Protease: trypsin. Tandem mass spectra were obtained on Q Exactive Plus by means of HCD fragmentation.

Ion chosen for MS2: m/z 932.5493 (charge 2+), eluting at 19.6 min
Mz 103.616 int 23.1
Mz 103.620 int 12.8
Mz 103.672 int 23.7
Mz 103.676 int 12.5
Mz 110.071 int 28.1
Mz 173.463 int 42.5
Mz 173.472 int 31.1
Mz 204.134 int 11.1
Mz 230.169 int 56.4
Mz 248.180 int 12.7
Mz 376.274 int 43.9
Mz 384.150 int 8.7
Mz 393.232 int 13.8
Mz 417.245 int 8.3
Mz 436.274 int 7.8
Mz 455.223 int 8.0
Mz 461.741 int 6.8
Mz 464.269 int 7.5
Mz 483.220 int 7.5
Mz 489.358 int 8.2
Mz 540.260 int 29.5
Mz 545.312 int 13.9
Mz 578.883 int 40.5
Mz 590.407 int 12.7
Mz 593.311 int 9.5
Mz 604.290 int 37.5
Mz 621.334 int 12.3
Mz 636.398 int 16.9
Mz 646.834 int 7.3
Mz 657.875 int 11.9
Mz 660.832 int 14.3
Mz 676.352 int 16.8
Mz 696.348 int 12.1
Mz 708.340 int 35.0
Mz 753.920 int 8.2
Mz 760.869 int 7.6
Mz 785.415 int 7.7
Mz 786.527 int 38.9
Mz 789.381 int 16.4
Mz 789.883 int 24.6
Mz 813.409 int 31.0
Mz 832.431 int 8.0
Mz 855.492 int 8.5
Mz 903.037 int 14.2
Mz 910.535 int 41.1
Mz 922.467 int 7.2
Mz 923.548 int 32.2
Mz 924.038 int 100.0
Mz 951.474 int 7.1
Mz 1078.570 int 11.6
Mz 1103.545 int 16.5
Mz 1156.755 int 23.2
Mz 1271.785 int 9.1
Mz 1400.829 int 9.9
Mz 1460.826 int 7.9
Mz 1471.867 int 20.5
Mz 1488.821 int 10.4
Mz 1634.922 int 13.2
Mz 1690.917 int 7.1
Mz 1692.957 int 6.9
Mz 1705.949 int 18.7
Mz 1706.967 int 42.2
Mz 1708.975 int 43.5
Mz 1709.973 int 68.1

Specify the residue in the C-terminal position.
Lysine, K.

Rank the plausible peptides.
[+229.1629]-YAEDTLRPVTIK[+229.1629] - high, 99%

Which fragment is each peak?
230.17 = tag ion; 376.27 = y1; 393.23 = b1; 436.27 = a2; 464.27 = b2; 489.36 = y2; 578.88 = y8^2; 590.41 = y3; 593.31 = b3; 636.40 = y9^2; 708.34 = b4; 786.53 = y5; 922.47 = b6; 923.55 = precursor-H2O^2; 924.04 = precursor-NH3^2; 1078.57 = b7; 1156.76 = y8; 1271.79 = y9; 1400.83 = y10; 1460.83 = a11; 1471.87 = y11; 1488.82 = b11

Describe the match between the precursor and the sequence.
Error in ppm: -1.7 (calculated m/z 932.5508).